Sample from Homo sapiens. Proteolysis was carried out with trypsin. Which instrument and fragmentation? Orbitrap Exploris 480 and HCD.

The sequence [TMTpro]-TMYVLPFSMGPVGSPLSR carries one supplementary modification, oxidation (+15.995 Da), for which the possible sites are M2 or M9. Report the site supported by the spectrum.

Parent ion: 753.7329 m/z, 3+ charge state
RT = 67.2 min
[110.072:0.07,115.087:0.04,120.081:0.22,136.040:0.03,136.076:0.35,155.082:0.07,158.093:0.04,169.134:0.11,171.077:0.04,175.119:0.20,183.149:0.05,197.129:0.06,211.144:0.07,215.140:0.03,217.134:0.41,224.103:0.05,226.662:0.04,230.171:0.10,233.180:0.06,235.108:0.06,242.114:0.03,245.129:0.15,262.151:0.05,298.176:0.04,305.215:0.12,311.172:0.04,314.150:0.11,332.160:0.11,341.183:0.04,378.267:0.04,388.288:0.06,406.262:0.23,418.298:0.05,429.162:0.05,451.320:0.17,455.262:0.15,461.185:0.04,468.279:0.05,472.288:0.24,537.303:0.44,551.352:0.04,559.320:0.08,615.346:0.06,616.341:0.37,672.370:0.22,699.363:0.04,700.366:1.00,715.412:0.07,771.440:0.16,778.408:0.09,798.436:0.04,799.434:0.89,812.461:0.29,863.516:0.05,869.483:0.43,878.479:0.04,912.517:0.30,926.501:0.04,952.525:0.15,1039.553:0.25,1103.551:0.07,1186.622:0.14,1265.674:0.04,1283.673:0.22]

It is on M9, making the peptide [TMTpro]-TMYVLPFSM[Oxidation]GPVGSPLSR. Ion(s) b2 at 537.303, b3 at 700.366 and b4 at 799.434: match for M9, no match for M2.

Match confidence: 0.99
Matched peaks:
y1: 175.119
y2: 262.151
y4: 472.288
y5: 559.320
y6: 616.341
y7: 715.412
y8: 812.461
y9: 869.483
y11: 1103.551
b1: 406.262
b2: 537.303
b3: 700.366
b4: 799.434
b5: 912.517
y1-NH3: 158.093
y4-NH3: 455.262
y10-CH4SO: 952.525
y11-CH4SO: 1039.553
y12-CH4SO: 1186.622
y13-CH4SO: 1283.673
a1: 378.267
a3: 672.370
a4: 771.440
internal GP: 155.082
internal PV-CO: 169.134
internal LP-CO: 183.149
internal PV: 197.129
internal LP: 211.144
internal PF-CO: 217.134
internal GSP-H2O: 224.103
internal FS: 235.108
internal GSP: 242.114
internal PF: 245.129
internal SPL: 298.176
internal GPVG: 311.172
internal PFS-H2O: 314.150
internal PFS: 332.160
internal PVGS: 341.183
F immonium: 120.081
Y immonium: 136.076
intact tag: 305.215